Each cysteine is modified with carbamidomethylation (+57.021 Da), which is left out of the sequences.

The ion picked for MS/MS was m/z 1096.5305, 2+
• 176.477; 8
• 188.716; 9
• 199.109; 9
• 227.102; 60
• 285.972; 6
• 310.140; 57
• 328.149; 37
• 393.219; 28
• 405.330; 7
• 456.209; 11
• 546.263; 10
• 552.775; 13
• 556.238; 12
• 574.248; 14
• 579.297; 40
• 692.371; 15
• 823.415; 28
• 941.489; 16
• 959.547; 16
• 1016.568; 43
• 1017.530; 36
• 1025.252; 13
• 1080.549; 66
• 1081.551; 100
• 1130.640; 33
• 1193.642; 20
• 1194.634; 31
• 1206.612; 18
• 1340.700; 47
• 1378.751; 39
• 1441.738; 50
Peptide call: EMPETYTFLGSLMLWM(ox)VK
ID confidence: 90%
PTMs: oxidation on M16
Theoretical neutral mass: 2191.0404 Da
Precursor mass error: +2.8 ppm
Share of listed intensity explained: 44%
Bond coverage: 8 of 17
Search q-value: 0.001
Protein's organism: Sordaria macrospora
Ions assigned: 310.140 (internal-PET-H2O) | 328.149 (internal-PET) | 393.219 (y3+) | 579.297 (y4+) | 692.371 (y5+) | 823.415 (y6+) | 1080.549 (y9+) | 1193.642 (y10+) | 1340.700 (y11+) | 1441.738 (y12+)

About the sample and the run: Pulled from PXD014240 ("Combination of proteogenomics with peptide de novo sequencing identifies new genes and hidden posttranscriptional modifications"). The sample material stems from Sordaria macrospora. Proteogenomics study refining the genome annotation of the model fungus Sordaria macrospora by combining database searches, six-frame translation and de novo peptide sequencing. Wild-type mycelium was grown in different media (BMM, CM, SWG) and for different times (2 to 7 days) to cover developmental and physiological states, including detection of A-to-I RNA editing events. The sample: strain: R19027 (wild type); genotype: wild type; genome: PRJNA391581; material: mycelium; time: 7 days; medium: BMM liquid medium; method: trypsin digestion, pH 8. The protease used was trypsin.